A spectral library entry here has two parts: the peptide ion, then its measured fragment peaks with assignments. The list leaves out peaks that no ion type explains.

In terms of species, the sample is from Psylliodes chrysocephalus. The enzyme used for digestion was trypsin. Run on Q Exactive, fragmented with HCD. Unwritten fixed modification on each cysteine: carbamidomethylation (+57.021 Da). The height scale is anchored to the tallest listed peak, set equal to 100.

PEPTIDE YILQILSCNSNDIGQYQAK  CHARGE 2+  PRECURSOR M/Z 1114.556
214.155 11 internal-LQ-28
218.150 20 y2
227.176 7 internal-IL
242.150 63 internal-LQ
249.160 56 a2
277.155 87 b2
292.128 6 internal-QY
328.197 9 y3-18
329.181 9 y3-17
346.209 17 y3
355.234 50 internal-ILQ
390.238 45 b3
468.317 16 internal-ILQI
490.302 11 a4
501.272 14 b4-17
509.272 39 y4
518.297 75 b4
603.387 17 a5
614.355 12 b5-17
620.304 4 y5-17
631.381 48 b5
637.328 9 y5
677.326 5 y6-17
694.352 79 y6
744.465 12 b6
807.435 31 y7
910.931 7 y16-18^2+
922.465 15 y8
1036.506 15 y9
1123.540 20 y10
1220.549 6 y11-17
1237.581 25 y11
1380.576 9 y12-17
1397.611 37 y12
1467.616 15 y13-17
1484.644 100 y13
1579.723 5 y14-18
1580.707 12 y14-17
1597.728 90 y14
1693.780 5 y15-17
1710.810 33 y15
How sure: very high, 99%

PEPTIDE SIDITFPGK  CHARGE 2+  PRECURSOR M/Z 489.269
70.066 6 imm(P)
84.081 3 imm(K-17)
86.097 42 imm(L/I)
88.040 4 imm(D)
120.081 12 imm(F)
129.102 5 y1-18
130.086 3 y1-17
147.113 7 y1
173.128 100 a2
183.113 4 b2-18
186.124 2 y2-18
187.144 2 internal-IT-28
201.123 38 b2
204.134 4 y2
215.138 2 internal-IT
221.128 7 internal-TF-28
229.117 7 internal-ID
249.123 5 internal-TF
283.176 2 y3-18
301.187 44 y3
312.155 4 internal-DIT-18
316.150 10 b3
330.165 5 internal-DIT
448.257 7 y4
480.262 2 precursor-18^2+
549.302 7 y5
662.386 3 y6
777.415 21 y7
How sure: very high, 99%